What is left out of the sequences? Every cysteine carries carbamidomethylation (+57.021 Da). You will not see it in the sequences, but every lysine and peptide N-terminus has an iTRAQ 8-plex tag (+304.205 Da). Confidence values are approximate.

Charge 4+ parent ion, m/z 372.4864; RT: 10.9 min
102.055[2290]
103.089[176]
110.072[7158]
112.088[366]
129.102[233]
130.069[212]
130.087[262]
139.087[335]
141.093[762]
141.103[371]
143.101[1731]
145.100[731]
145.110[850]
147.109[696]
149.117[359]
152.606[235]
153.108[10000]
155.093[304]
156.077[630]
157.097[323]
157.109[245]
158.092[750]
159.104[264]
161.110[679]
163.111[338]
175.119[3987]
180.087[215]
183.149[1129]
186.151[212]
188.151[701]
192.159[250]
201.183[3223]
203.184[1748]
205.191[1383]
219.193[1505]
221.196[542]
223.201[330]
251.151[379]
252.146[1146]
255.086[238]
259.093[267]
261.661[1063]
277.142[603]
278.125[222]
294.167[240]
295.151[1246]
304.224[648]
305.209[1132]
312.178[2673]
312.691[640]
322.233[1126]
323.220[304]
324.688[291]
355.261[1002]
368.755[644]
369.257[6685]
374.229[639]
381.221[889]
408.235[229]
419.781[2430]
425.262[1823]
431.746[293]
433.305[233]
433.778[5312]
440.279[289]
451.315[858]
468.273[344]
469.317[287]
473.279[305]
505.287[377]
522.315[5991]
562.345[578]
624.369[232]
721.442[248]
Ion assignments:
175.119 → y1 +R
312.178 → y2 +H
425.262 → y3 +I
522.315 → y4 +P
261.661 → y4 2+
369.257 → b1 2+ +K
433.778 → b2 2+ +E
157.109 → y1-H2O
158.092 → y1-NH3
294.167 → y2-H2O
295.151 → y2-NH3
408.235 → y3-NH3
505.287 → y4-NH3
251.151 → int(IH)
102.055 → imm. E
110.072 → imm. H
112.088 → imm. R-NH3
Proposed peptide: KEVPIHR (confidence 0.99)
Modified residues: only the fixed ones
Formula: C53[13C]14H115N19[15N]2O16
Calculated mass: 1485.9241 Da
Backbone bonds with an ion: 6 of 6
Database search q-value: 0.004
Observed mass: 1485.916 Da

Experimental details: The digest was prepared with trypsin. The instrument in this experiment was Q Exactive.